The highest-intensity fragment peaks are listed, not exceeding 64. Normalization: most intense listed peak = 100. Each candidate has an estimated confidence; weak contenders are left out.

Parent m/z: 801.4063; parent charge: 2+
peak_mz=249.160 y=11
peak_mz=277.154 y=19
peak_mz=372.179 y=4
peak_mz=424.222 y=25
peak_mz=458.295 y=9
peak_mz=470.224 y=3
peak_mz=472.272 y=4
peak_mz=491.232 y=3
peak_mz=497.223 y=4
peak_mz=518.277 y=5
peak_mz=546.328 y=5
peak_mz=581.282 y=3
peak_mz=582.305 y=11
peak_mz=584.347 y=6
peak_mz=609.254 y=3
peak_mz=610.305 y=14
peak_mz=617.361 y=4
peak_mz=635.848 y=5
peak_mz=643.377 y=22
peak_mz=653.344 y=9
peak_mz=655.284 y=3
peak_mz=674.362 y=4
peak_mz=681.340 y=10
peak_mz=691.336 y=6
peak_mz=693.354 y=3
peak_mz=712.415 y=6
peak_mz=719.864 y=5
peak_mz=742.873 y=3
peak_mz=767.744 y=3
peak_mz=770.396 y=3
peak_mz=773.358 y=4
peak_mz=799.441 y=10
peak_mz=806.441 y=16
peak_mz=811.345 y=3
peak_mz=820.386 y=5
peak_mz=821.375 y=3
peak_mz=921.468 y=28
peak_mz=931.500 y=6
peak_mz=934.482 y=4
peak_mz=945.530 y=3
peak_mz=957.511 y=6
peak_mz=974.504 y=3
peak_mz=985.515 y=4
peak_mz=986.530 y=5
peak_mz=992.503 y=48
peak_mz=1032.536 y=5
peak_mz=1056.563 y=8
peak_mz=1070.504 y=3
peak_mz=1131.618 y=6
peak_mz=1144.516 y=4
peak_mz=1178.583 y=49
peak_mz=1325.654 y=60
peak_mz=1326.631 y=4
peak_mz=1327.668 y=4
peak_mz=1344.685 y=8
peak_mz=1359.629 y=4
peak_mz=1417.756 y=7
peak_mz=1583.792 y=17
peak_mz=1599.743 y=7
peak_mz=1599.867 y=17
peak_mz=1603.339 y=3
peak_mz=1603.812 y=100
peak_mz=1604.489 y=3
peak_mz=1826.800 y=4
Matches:
#1 YLFWADYGQK(+86.04)PK	80%
#2 YLFWADYGQKPK(+86.04)	10%
From protein: Low-density lipoprotein receptor-related protein 2 (Lrp2, A2ARV4) | Species: Mus musculus | Measured neutral mass: 1600.798 Da
Fragment matches for the leading candidate:
- 458.295: y_3
- 643.377: y_5
- 806.441: y_6
- 921.468: y_7
- 992.503: y_8
- 1178.583: y_9
- 1325.654: y_10
- 719.864: y_11++
- 277.154: b_2
- 424.222: b_3
- 610.305: b_4
- 681.340: b_5
- 1144.516: b_9
- 974.504: y_8-H2O
- 581.282: y_9-NH3++
- 249.160: a_2
- 582.305: a_4
- 653.344: a_5
- 518.277: LFWA internal

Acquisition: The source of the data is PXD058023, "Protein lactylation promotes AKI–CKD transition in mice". Species sampled: Mus musculus. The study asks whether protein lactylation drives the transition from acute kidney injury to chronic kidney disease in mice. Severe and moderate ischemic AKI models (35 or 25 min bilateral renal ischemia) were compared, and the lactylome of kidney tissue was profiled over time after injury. Conditions of this sample: material: kidney. The proteins underwent trypsin digestion. The peptides were measured on timsTOF Pro. Fragment m/z values are singly charged equivalents where a charge could be assigned, and as recorded otherwise.